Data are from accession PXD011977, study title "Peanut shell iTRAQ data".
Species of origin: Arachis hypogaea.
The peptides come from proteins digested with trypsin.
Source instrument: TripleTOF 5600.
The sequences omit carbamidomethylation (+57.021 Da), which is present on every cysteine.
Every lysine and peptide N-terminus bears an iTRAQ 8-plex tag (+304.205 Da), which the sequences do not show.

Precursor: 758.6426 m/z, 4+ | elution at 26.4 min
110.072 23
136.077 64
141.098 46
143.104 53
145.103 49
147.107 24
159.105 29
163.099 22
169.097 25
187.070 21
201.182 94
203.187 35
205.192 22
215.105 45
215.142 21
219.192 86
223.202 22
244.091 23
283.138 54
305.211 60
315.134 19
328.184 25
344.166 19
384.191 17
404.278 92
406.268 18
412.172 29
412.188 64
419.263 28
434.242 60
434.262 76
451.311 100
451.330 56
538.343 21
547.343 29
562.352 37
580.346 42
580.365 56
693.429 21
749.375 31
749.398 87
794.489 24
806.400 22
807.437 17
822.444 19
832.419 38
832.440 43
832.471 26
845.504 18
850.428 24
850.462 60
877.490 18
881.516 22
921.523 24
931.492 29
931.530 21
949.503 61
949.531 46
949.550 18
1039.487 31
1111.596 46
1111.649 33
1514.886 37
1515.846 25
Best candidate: EISDTVPANEIAGEQEYSTLEK
Probability correct: 90%
Modified residues: only the fixed ones | Calculated monoisotopic mass: 3030.5495 Da | Error: -2.7 ppm | Bonds covered: 9 of 21 | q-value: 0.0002
Assigned peaks: {"y(1)": 451.31, "y(2)": 580.37, "y(4)": 794.49, "y(5)": 881.52, "b(1)": 434.26, "b(2)": 547.34, "b(4)": 749.40, "b(5)": 850.46, "b(6)": 949.50, "y(2)-H2O": 562.35, "b(5)-H2O": 832.44, "b(6)-H2O": 931.49, "a(1)": 406.27, "a(6)": 921.52, "internal PAN": 283.14, "Y immonium": 136.08, "tag ion": 305.21}